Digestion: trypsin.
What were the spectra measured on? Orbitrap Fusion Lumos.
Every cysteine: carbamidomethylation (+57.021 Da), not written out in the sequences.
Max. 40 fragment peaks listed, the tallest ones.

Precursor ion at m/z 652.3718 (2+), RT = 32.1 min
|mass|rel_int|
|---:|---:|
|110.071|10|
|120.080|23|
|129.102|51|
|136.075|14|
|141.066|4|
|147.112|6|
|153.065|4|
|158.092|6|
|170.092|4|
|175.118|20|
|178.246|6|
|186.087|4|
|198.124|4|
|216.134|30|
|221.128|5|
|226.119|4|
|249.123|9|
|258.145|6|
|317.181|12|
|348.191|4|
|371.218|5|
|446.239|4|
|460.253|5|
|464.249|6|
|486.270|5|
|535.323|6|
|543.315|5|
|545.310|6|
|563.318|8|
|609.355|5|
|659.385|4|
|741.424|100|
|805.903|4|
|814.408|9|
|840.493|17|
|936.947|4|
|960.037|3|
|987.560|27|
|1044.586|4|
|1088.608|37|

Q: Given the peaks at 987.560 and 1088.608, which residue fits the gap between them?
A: The two peaks differ by 101.048; this matches threonine (T), residue mass 101.048.

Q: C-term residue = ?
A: R, that is, arginine.

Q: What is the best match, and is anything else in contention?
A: SKTFVPAIAVDR, 0.99

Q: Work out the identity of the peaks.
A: y7 (741.424), y10 (1088.608), b2 (216.134), y9 (987.560), F immonium (120.080), y1 (175.118), y8 (840.493), b3 (317.181), TF internal (249.123), b5 (563.318), a5 (535.323), b4 (464.249), y1-NH3 (158.092), b5-H2O (545.310), y4 (460.253), TF-CO internal (221.128), y7^2 (371.218), b4-H2O (446.239), TFV internal (348.191), b2-H2O (198.124)

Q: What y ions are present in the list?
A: y1, y4, y7, y8, y9 and y10.

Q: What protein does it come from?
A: Hemin-binding protein (CTM58_06610, A0A2M8TV65), residues 401 to 412 (shared; other genes: 13).